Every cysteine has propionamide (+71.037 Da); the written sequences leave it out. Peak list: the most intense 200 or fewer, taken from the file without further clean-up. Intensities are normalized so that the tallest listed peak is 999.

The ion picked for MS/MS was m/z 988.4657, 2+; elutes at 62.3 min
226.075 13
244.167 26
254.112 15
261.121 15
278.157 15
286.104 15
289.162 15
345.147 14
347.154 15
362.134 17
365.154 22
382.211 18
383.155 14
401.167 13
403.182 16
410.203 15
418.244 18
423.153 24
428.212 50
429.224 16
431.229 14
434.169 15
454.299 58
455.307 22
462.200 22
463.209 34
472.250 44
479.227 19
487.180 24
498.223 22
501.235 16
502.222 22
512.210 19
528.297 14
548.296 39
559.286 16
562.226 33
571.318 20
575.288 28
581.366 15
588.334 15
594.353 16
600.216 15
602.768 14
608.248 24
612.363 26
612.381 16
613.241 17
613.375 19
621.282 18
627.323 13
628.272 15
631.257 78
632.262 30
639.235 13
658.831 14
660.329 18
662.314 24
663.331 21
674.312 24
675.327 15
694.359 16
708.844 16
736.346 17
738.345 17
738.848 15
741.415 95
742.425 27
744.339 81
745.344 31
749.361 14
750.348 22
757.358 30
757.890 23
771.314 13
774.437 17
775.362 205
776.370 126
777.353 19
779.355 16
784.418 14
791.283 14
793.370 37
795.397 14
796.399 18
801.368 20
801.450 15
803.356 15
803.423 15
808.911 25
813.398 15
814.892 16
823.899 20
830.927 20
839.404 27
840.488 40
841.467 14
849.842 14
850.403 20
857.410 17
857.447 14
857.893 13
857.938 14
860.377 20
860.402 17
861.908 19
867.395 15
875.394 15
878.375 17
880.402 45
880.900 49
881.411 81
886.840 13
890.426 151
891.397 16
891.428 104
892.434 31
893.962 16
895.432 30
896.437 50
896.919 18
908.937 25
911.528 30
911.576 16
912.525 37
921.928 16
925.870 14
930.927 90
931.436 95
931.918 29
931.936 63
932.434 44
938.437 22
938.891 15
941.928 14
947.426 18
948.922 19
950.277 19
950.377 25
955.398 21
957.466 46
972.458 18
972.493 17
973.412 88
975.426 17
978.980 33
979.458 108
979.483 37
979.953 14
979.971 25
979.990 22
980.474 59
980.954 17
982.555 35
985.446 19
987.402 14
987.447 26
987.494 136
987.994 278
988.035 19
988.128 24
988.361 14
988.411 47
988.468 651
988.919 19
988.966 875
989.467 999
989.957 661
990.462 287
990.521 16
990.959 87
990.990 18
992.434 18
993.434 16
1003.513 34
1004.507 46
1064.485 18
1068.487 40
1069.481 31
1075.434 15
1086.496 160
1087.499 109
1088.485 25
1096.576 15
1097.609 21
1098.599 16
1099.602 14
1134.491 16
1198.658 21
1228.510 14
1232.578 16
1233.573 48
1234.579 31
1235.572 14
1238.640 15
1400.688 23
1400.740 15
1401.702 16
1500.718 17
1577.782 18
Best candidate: TPSSEELGGDIPGKEFDTP
Reliability: secure, 98%
Close rivals: none
Elemental formula: C85H130N20O34 | Theoretical neutral mass: 1974.9058 Da | Precursor mass error: +5.6 ppm | Matched intensity: 22% | Bonds covered: 11 of 18 | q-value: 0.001 | Protein: 1-phosphatidylinositol 4,5-bisphosphate phosphodiesterase beta-1 (PLCB1, Q9NQ66) | Protein positions: 1197-1215 | Species: Homo sapiens | Precursor neutral mass: 1974.917 Da | Specificity: one end was not made by the enzyme | Residues the ladder does not order: T1-E6, G9-D10, F16-D17
Annotation: 608.248 y_5 | 736.346 y_6 | 793.370 y_7 | 890.426 y_8 | 1003.513 y_9 | 1232.578 y_12 | 631.257 b_6 | 744.339 b_7 | 801.368 b_8 | 973.412 b_10 | 1086.496 b_11 | 749.361 b_15++ | 880.402 b_17++ | 930.927 b_18++ | 775.362 y_7-H2O | 613.241 b_6-H2O | 955.398 b_10-H2O | 1068.487 b_11-H2O | 921.928 b_18-H2O++ | 979.458 p-H2O++ | 401.167 internal PSSE | 559.286 internal PGKEF | 674.312 internal PGKEFD | 632.262 b_6 M+1 | 745.344 b_7 M+1 | 776.370 y_7-H2O M+1 | 880.900 b_17++ M+1 | 891.428 y_8 M+1 | 892.434 y_8 M+2 | 931.436 b_18++ M+1 | 931.936 b_18++ M+2 | 932.434 b_18++ M+3 | 979.953 p-H2O++ M+1 | 1069.481 b_11-H2O M+1 | 1087.499 b_11 M+1

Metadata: This one is from Homo sapiens. The sample: material: cerebral cortex; clinical group: Alzheimer disease; extract: sarkosyl-insoluble fraction. The proteins had been digested by trypsin. Which instrument? timsTOF Pro.